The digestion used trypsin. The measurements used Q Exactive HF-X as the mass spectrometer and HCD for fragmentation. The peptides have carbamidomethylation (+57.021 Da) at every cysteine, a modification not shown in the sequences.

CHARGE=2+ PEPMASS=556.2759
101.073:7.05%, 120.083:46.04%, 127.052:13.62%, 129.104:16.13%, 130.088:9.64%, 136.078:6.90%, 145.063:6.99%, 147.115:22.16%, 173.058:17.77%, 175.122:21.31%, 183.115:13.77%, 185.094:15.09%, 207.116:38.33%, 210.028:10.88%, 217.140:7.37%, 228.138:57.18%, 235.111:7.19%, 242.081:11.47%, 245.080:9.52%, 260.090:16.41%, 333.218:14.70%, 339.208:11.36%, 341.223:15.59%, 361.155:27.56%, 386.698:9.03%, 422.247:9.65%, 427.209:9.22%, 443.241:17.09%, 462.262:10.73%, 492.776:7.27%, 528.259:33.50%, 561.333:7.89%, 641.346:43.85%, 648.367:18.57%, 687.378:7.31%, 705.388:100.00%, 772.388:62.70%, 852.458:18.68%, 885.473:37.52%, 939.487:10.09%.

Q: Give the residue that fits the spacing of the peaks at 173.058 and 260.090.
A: The separation is 87.032, consistent with serine (S) at residue mass 87.032.

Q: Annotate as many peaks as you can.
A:
y1 +K 147.115
y3 +SV 333.218
y4 +E 462.262
y5 +V 561.333
y6 +S 648.367
y7 +G 705.388
y8 +F 852.458
y9 +S 939.487
b2 +GD 173.058
b3 +S 260.090
y1-H2O 129.104
y1-NH3 130.088
y7-H2O 687.378
b3-H2O 242.081
a2 145.063
imm. F 120.083

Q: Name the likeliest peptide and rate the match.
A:
1. GDSFGSVESVK | very strong, 99%
Another precursor seems to contribute: GAVLMITHDR, charge 2, m/z 556.81; its peaks: y1 175.122, b3 228.138, b4 341.223, y3 427.209, y4 528.259, y5 641.346, y6 772.388, y7 885.473